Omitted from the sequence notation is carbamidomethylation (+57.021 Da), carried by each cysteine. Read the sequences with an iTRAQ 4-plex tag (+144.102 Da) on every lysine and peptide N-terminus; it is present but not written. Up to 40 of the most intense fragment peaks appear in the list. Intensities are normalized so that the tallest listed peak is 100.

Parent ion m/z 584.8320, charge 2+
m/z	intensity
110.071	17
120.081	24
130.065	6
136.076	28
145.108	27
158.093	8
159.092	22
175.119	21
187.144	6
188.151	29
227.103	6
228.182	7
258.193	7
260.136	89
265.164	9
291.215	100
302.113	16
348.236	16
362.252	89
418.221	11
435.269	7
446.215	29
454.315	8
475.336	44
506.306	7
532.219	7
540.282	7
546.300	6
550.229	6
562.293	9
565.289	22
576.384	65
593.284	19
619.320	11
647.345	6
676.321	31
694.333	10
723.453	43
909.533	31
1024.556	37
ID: DWFTLAK (0.99)
PTMs: only the fixed ones; Chemical formula: C51[13C]6H85N11[15N]2O13; Calculated monoisotopic mass: 1167.6532 Da; Precursor error: -3.2 ppm; Backbone bonds with an ion: 6 of 6; Organism: Mus musculus; Neutral mass: 1167.649 Da
Marked peaks:
110.071	17	?
120.081	24	immonium F
130.065	6	?
136.076	28	?
145.108	27	tag ion
158.093	8	?
159.092	22	immonium W
175.119	21	?
187.144	6	?
188.151	29	?
227.103	6	?
228.182	7	?
258.193	7	?
260.136	89	b1
265.164	9	?
291.215	100	y1
302.113	16	?
348.236	16	?
362.252	89	y2
418.221	11	a2
435.269	7	?
446.215	29	b2
454.315	8	?
475.336	44	y3
506.306	7	?
532.219	7	?
540.282	7	?
546.300	6	?
550.229	6	?
562.293	9	?
565.289	22	a3
576.384	65	y4
593.284	19	b3
619.320	11	?
647.345	6	?
676.321	31	b4-H2O
694.333	10	b4
723.453	43	y5
909.533	31	y6
1024.556	37	?

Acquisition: The biological material was derived from Mus musculus. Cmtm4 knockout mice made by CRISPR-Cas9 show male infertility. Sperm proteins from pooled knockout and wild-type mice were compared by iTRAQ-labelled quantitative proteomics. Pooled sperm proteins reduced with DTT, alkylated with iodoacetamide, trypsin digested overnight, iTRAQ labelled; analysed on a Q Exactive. Sample conditions: material: sperm; itraq mix: Cmtm4 knockout and wild type. Digestion of the proteins employed trypsin. The spectra were recorded on Q Exactive.